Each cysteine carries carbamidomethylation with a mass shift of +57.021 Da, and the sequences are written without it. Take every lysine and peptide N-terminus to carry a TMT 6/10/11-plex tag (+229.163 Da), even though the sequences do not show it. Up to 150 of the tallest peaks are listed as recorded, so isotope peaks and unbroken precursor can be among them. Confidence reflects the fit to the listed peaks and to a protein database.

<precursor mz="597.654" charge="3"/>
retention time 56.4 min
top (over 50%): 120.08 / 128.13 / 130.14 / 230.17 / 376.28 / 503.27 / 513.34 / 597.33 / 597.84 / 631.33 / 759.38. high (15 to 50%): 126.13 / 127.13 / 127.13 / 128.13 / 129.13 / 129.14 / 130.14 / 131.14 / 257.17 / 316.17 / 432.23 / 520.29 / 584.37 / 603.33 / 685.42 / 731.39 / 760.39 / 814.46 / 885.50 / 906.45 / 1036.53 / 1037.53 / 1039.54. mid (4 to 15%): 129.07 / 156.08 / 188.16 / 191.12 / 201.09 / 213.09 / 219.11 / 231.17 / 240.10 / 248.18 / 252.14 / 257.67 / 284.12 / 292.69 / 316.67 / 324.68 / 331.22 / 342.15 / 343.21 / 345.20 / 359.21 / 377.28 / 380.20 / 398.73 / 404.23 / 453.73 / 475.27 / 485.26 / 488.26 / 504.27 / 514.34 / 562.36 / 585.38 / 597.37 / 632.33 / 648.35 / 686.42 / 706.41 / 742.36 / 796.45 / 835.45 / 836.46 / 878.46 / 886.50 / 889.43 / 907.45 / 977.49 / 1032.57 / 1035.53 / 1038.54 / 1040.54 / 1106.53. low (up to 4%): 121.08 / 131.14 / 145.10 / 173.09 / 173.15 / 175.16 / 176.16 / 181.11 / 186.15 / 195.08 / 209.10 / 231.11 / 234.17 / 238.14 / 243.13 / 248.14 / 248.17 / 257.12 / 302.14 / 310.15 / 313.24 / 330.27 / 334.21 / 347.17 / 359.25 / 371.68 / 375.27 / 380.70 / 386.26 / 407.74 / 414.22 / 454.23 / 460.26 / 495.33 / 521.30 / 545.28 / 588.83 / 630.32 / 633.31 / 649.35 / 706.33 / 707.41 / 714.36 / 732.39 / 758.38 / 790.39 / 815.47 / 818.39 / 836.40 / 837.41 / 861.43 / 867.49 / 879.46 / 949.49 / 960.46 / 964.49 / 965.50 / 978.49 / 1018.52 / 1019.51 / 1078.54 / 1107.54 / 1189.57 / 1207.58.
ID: N(deam)SAQQFAETAHK, 0.99
Modified residues: deamidation on N1
Calculated mass: 1789.9365 Da
Share of listed intensity explained: 74%
Bonds covered: 11 of 11
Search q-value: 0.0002
Source protein: Syntaxin-binding protein 6 (Stxbp6, Q8R3T5)
Location: 192-203
Observed mass: 1789.940 Da
Residues whose order the peaks leave open: none
Fragment assignments: b5 759.38; y1 376.28; b4 631.33; b3 503.27; imm(F) 120.08; intact tag 230.17; y2 513.34; tag reporter 128.13; tag reporter 130.14; tag reporter 127.13; tag reporter 130.14; tag reporter 129.13; y2^2+ 257.17; tag reporter 131.14; tag reporter 129.14; tag reporter 127.13; tag reporter 128.13; tag reporter 126.13; y3 584.37; y4 685.42; b2 432.23; b6 906.45; b5 13C 760.39; y6 885.50; a4 603.33; y5 814.46; a5 731.39; a3 475.27; b7 977.49; b4 13C 632.33; b1 345.20; b3 13C 504.27; y1 13C 377.28; y2 13C 514.34; y5-H2O 796.45; y3^2+ 292.69; b8 1106.53; internal-AE 201.09; a6 878.46; b6 13C 907.45; y5-H2O^2+ 398.73; internal-FA 219.11; internal-AET-H2O 284.12; y7 1032.57; y2^2+ 13C 257.67; y4^2+ 343.21; b5-NH3 742.36; y4 13C 686.42; b6-NH3 889.43; y3 13C 585.38; y6 13C 886.50; b3-H2O 485.26; a2 404.23; intact tag 13C 231.17; internal-FA-CO 191.12; b7 13C 978.49; b2-H2O 414.22; internal-AH 209.10; y5 13C 815.47; internal-QQ 257.12; y2-H2O 495.33; b8 13C 1107.54; internal-TA 173.09; imm(F) 13C 121.08; b7-NH3 960.46; a5 13C 732.39; internal-TAH 310.15; y1-NH3 359.25; tag reporter 131.14; y6-H2O 867.49; b9-H2O 1189.57; internal-AET 302.14; a7 949.49; internal-AH-CO 181.11; internal-TA-CO 145.10; b9 1207.58; a6 13C 879.46; a8 1078.54; y4-H2O^2+ 334.21; internal-QFA 347.17; y5^2+ 407.74

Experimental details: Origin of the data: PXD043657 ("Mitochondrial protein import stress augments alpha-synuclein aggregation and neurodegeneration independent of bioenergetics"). Source organism: Mus musculus. Experimental condition: material: spinal cord, Triton X-100 insoluble fraction; extract: 0.5% Triton X-100 insoluble fraction. Proteins were digested with trypsin. MS used: Orbitrap Fusion Lumos.